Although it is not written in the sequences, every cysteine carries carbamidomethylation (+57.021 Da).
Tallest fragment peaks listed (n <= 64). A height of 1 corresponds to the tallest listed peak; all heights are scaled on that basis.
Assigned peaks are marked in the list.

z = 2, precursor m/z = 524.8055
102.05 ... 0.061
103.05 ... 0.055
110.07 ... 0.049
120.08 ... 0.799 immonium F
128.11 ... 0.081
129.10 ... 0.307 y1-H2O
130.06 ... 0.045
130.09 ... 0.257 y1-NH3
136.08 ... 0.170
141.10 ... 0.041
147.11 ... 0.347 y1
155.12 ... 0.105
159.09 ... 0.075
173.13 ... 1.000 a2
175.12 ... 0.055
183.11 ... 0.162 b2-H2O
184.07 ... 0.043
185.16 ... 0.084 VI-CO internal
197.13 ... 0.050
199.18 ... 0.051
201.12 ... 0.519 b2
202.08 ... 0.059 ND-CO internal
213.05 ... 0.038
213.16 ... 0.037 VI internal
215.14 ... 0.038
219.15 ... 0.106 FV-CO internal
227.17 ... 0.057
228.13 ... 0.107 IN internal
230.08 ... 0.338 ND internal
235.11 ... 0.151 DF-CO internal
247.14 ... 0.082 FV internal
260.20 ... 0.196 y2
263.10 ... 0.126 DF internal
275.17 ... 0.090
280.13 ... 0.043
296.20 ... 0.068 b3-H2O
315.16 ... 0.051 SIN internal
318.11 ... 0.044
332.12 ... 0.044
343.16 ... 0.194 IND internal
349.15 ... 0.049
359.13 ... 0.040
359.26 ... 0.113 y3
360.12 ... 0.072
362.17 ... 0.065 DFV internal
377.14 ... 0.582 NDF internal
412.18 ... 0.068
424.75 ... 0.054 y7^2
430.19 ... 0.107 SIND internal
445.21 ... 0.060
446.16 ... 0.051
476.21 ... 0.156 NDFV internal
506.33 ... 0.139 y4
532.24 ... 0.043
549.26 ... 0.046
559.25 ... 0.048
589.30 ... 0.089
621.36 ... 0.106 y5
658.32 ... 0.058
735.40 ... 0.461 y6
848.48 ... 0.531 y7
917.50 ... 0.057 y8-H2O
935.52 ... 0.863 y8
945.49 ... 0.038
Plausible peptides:
  ISINDFVIK - confident
Elemental formula: C49H81N11O14 | Backbone bonds with an ion: 8 of 8 | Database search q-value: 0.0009 | Species: Brugia malayi

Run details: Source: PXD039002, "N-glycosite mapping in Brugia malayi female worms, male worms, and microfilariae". Organism(s): Brugia malayi. Experimental condition: material: microfilariae; time: microfilariae; treatment: PNGase F deglycosylation in 18O water; extract: total tryptic peptides (no enrichment). The proteins underwent trypsin digestion. The spectra come from Q Exactive, and fragmentation was by HCD.